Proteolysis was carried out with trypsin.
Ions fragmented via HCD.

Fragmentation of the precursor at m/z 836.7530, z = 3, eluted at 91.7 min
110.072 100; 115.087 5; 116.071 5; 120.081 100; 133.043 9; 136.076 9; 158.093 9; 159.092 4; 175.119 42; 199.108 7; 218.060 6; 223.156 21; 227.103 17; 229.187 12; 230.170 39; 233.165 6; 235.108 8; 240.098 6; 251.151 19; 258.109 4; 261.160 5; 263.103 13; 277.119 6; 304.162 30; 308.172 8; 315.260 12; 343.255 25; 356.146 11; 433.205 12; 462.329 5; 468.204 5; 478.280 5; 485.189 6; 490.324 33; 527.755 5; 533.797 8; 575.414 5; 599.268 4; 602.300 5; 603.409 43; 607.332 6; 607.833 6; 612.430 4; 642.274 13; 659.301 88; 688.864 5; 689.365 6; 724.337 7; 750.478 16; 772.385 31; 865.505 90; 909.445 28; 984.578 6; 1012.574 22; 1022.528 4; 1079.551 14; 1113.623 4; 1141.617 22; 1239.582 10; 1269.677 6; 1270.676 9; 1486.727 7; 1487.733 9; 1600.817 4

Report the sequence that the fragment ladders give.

Neutral precursor mass: 2507.237 Da, from m/z 836.7530 at charge 3+.

The y ladder begins at 19.018 (water plus a proton) and is read from the C-terminus:
y1 175.119: +156.101 = R
y2 304.162: +129.043 = E
y3 433.205: +129.043 = E
y5 659.301: +226.096 = a gap consistent with E + P
y6 772.385: +113.084 = L/I
y7 909.445: +137.060 = H
y8 1022.528: +113.083 = L/I
y9 1079.551: +57.023 = G
y10 1239.582: +160.031 = C(+57.02)
Remaining mass between the last y ion and MH+: 1268.66 = a gap that this step does not resolve

b-ion ladder, read starting at the N-terminus, from a single proton (1.007):
b1 343.255: +342.248 = L/I with the terminal +229.16
b2 490.324: +147.069 = F
b3 603.409: +113.085 = L/I
b4 750.478: +147.069 = F
b5 865.505: +115.027 = D
b6 1012.574: +147.069 = F
b7 1141.617: +129.043 = E
b8 1269.677: +128.060 = Q
b10 1486.727: +217.050 = a gap consistent with C(+57.02) + G

Putting the steps together: [TMT6plex]-LFLFDFEQC[Carbamidomethyl]GLHL[226.096]EER. This is not a full sequence. L stands for leucine or isoleucine, which have the same mass.

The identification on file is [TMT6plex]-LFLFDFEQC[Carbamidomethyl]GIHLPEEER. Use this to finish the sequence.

- PE: calculated 226.095, observed 226.096
The peptide's calculated mass is 2507.236 Da.

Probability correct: 0.99
Assigned peaks: 110.07 is imm(H); 120.08 is imm(F); 133.04 is imm(C(cam)); 158.09 is y1-NH3; 175.12 is y1; 199.11 is int PE-CO; 218.06 is int C[Carbamidomethyl]G; 223.16 is int IH-CO; 227.10 is int PE; 230.17 is whole tag; 233.17 is int FL-CO; 235.11 is int FD-CO; 240.10 is int EQ-H2O; 251.15 is int IH; 258.11 is int EQ; 261.16 is int FL; 263.10 is int FD; 277.12 is int FE; 304.16 is y2; 308.17 is int GIH; 315.26 is a1; 343.26 is b1; 356.15 is int PEE; 433.21 is y3; 462.33 is a2; 468.20 is int C[Carbamidomethyl]GIH; 485.19 is int PEEE; 490.32 is b2; 575.41 is a3; 603.41 is b3; 642.27 is y5-NH3; 659.30 is y5; 750.48 is b4; 772.39 is y6; 865.51 is b5; 909.45 is y7; 984.58 is a6; 1012.57 is b6; 1022.53 is y8; 1079.55 is y9; 1113.62 is a7; 1141.62 is b7; 1239.58 is y10; 1269.68 is b8; 1270.68 is b8 iso1; 1486.73 is b10; 1487.73 is b10 iso1